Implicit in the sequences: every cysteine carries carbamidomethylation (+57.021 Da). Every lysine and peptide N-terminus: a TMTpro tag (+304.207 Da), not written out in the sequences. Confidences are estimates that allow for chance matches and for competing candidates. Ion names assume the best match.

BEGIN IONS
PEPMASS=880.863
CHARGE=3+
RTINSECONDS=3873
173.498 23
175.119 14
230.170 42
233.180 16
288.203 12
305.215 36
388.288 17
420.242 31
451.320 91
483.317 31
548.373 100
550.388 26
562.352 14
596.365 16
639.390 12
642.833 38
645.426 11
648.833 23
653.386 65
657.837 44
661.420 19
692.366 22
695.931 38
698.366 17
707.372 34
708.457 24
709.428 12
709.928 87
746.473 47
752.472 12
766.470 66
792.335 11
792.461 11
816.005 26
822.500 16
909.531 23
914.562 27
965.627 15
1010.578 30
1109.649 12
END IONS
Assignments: 451.320 is y1, 709.928 is b7++, 766.470 is b8++, 653.386 is b6++, 305.215 is intact tag, 420.242 is b1, 483.317 is b3++, 1010.578 is y7, 816.005 is b9++, 550.388 is y2, 708.457 is y4, 909.531 is y6, 596.365 is b5++, 822.500 is y5, 965.627 is b3, 1109.649 is y8
ID: DLKPENILVTSNGTVK
Certainty: 99%
Not ruled out: none
Monoisotopic mass: 2639.5680 Da | Bonds covered: 12 of 15 | From protein: Cyclin-dependent kinase 4 (Cdk4, P35426) | Protein positions: 140-155 | Organism: Rattus norvegicus | Precursor neutral mass: 2639.567 Da

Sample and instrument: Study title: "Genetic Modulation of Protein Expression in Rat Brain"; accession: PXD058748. Source species: Rattus norvegicus. Conditions of this sample: material: whole brain. The proteins were cleaved with trypsin. Fragmentation by HCD; spectra measured on Orbitrap Fusion.